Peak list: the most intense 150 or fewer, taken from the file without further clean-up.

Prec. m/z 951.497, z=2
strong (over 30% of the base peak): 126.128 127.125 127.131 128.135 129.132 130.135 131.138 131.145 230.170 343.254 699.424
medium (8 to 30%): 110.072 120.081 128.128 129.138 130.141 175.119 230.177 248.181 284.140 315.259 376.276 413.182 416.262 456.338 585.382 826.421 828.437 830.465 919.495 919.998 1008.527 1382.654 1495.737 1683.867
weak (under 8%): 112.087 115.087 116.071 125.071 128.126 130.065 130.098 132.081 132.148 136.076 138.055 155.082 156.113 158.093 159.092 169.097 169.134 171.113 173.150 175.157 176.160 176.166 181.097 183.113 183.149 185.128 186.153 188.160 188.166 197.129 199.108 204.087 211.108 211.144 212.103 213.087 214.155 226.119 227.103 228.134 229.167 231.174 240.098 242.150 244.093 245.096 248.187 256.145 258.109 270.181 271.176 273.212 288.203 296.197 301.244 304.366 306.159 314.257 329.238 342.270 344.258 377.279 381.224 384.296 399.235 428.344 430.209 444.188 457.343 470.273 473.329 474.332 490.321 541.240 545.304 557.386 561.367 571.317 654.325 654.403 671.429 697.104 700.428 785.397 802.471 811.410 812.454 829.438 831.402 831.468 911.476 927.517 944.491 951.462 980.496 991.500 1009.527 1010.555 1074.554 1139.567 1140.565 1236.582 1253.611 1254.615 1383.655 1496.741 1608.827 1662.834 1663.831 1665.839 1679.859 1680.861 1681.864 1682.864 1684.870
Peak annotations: 175.12 [y1 +R]; 288.20 [y2 +I]; 416.26 [y3 +Q]; 545.30 [y4 +E]; 828.44 [y6 +PW]; 343.25 [b1 +(+229.16)-L]; 456.34 [b2 +L]; 585.38 [b3 +E]; 699.42 [b4 +N]; 830.47 [b5 +M]; 927.52 [b6 +P]; 1074.55 [b7 +M(+15.99)]; 158.09 [y1-NH3]; 271.18 [y2-NH3]; 399.24 [y3-NH3]; 811.41 [y6-NH3]; 911.48 [y7-CH4SO]; 1008.53 [y8-CH4SO]; 1139.57 [y9-CH4SO]; 1253.61 [y10-CH4SO]; 1382.65 [y11-CH4SO]; 1495.74 [y12-CH4SO]; 812.45 [b5-H2O]; 1010.56 [b7-CH4SO]; 315.26 [a1]; 428.34 [a2]; 557.39 [a3]; 671.43 [a4]; 802.47 [a5]; 919.50 [p-CH4SO++]; 413.18 [int. PWE]; 444.19 [int. WEQ]; 541.24 [int. PWEQ]; 654.33 [int. PWEQI]; 112.09 [imm. R-NH3]; 159.09 [imm. W]; 230.17 [whole tag]; 126.13 [reporter]; 127.13 [reporter]; 127.13 [reporter]; 128.13 [reporter]; 128.13 [reporter]; 128.14 [reporter]; 129.13 [reporter]; 129.14 [reporter]; 130.14 [reporter]; 130.14 [reporter]; 131.14 [reporter]; 131.15 [reporter]; 132.15 [reporter isotope]; 231.17 [whole tag isotope]; 344.26 [b1 isotope]; 457.34 [b2 isotope]; 700.43 [b4 isotope]; 829.44 [y6 isotope]; 831.47 [b5 isotope]; 920.00 [p-CH4SO++ isotope]; 1009.53 [y8-CH4SO isotope]; 1140.57 [y9-CH4SO isotope]; 1254.62 [y10-CH4SO isotope]; 1383.66 [y11-CH4SO isotope]; 1496.74 [y12-CH4SO isotope]
Assignment: (+229.16)-LLENMPM(+15.99)PWEQIR
Match probability: 99%
Also possible: none in contention
Formula: C82[13C]4H137N20[15N]O23S2
Monoisotopic mass: 1900.9742 Da
Matched intensity: 72%
Cleavages seen: 11 of 12
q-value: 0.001
Source protein: Pre-mRNA-processing-splicing factor 8 (PRPF8, Q6P2Q9)
Taxon: Homo sapiens
Precursor neutral mass: 1900.979 Da

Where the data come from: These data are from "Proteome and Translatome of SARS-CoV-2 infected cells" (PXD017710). The origin of the sample is Homo sapiens. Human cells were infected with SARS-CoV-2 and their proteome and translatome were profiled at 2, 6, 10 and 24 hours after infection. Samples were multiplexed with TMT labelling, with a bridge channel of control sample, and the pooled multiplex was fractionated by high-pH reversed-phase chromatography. Conditions of this sample: run type: fraction series; material: cells; fraction: 6. Digestion protease: trypsin. Tandem mass spectra were obtained on Q Exactive HF by means of HCD fragmentation.